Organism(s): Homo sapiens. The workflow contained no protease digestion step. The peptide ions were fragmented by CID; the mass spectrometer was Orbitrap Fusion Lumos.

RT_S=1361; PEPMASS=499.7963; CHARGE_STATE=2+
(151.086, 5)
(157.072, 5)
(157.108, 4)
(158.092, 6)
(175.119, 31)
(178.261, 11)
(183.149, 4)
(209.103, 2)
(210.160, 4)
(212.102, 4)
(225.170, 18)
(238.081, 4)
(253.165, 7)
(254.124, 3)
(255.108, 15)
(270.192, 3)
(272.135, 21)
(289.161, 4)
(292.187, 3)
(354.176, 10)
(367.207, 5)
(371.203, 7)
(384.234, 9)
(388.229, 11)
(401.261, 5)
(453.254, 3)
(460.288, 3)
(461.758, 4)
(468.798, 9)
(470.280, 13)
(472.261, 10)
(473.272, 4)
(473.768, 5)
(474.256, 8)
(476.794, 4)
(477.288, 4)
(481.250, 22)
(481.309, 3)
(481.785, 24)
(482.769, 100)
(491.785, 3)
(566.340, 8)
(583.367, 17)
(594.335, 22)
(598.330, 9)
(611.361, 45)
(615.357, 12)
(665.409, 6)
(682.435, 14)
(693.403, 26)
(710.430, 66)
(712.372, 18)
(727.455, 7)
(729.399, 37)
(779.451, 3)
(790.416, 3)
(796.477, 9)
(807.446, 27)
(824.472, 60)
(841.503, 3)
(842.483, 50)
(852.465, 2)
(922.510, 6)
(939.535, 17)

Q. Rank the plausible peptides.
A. RLNNIVNR (high, 99%)

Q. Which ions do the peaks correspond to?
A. 157.108 = y1-H2O+, 158.092 = y1-NH3+, 175.119 = y1+, 253.165 = b2-NH3+, 270.192 = b2+, 272.135 = y2-NH3+, 289.161 = y2+, 367.207 = b3-NH3+, 371.203 = y3-NH3+, 384.234 = b3+, 388.229 = y3+, 481.250 = b4-NH3+, 583.367 = a5+, 594.335 = b5-NH3+, 598.330 = y5-NH3+, 611.361 = b5+, 615.357 = y5+, 682.435 = a6+, 693.403 = b6-NH3+, 710.430 = b6+, 712.372 = y6-NH3+, 729.399 = y6+, 796.477 = a7+, 807.446 = b7-NH3+, 824.472 = b7+, 842.483 = y7+

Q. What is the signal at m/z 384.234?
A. The ion b3+ gives the peak at m/z 384.234; it corresponds to the first 3 residues (RLN), charge 1+.

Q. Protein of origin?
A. B-cell lymphoma 6 protein (BCL6, P41182), residues 445 to 452.